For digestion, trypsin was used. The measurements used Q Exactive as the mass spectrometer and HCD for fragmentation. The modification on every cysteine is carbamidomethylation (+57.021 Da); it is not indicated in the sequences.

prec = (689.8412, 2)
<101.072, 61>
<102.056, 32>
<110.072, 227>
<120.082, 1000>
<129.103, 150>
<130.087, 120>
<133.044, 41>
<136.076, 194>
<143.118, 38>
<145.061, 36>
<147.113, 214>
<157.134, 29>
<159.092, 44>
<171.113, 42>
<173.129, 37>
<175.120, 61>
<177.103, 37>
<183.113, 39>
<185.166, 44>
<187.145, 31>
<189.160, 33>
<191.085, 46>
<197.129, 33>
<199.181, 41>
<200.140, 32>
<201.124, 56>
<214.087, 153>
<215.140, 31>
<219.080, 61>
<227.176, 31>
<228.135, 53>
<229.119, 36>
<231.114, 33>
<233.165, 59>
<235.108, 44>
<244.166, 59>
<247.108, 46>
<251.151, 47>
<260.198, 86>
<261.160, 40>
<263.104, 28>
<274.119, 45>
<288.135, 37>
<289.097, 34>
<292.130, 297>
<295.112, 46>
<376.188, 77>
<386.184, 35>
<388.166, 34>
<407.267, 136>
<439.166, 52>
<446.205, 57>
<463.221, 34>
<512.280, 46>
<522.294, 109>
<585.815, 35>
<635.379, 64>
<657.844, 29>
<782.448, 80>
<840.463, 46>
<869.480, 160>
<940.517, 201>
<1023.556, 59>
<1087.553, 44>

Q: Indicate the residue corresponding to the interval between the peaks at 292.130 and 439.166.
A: Spacing 147.036 -> methionine (M) with oxidation, residue mass 147.035.

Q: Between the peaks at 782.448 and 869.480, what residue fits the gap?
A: The two peaks differ by 87.032; this matches serine (S), residue mass 87.032.

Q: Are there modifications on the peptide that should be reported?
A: Yes, the following: oxidation on M4.

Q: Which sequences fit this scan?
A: SGFM[Oxidation]ASFLDFLK (firm, 99%)

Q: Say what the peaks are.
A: 120.08 = F immonium; 292.13 = b3; 147.11 = y1; 940.52 = y8; 869.48 = y7; 129.10 = y1-H2O; 407.27 = y3; 130.09 = y1-NH3; 522.29 = y4; 260.20 = y2; 782.45 = y6; 376.19 = internal FLD; 635.38 = y5; 219.08 = internal M[Oxidation]A; 1023.56 = y9-CH4SO; 233.17 = internal FL-CO; 446.21 = b5-CH4SO; 201.12 = internal LD-CO; 439.17 = b4; 295.11 = internal FM[Oxidation]; 191.09 = internal M[Oxidation]A-CO; 274.12 = b3-H2O; 235.11 = internal SF; 1087.55 = y9; 261.16 = internal FL; 145.06 = b2; 229.12 = internal LD; 463.22 = internal SFLD; 657.84 = parent-CH4SO^2; 263.10 = internal DF

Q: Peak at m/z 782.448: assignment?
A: The ion observed at m/z 782.448 is y6. It represents the last 6 residues (FLDFLK), charge 1+.

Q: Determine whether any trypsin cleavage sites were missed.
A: Count: 0.

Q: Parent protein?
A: Proline-rich protein 12 (PRR12, Q9ULL5), residues 1279 to 1290.